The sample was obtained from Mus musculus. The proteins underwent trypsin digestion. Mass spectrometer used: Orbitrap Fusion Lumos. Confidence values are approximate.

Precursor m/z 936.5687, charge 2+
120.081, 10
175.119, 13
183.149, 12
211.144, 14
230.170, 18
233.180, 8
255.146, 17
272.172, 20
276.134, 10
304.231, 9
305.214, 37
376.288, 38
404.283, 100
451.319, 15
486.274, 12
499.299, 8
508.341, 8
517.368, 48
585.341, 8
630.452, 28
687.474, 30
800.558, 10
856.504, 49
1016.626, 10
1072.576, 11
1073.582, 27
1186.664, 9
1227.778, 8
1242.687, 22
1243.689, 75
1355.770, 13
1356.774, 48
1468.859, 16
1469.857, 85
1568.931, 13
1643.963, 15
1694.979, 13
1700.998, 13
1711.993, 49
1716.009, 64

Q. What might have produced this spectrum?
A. [TMTpro]-VLLGLSEPIFQVPR
Confidence: very strong, 99%
Other candidates: n/a

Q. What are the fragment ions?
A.
m/z 120.081: F immonium
m/z 175.119: y1+
m/z 183.149: internal PI-CO
m/z 211.144: internal PI
m/z 255.146: y2-NH3+
m/z 272.172: y2+
m/z 276.134: internal FQ
m/z 305.214: intact tag
m/z 376.288: a1+
m/z 404.283: b1+
m/z 486.274: internal PIFQ
m/z 499.299: y4+
m/z 517.368: b2+
m/z 585.341: internal PIFQV
m/z 630.452: b3+
m/z 687.474: b4+
m/z 800.558: b5+
m/z 856.504: y7+
m/z 1016.626: b7+
m/z 1072.576: y9+
m/z 1242.687: y11+
m/z 1355.770: y12+
m/z 1468.859: y13+

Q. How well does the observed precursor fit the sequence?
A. The error is +1.2 ppm relative to the theoretical m/z of 936.5675.

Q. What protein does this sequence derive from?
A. Mitofusin-1 (Mfn1, Q811U4), residues 544 to 557.

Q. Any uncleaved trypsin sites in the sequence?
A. None present.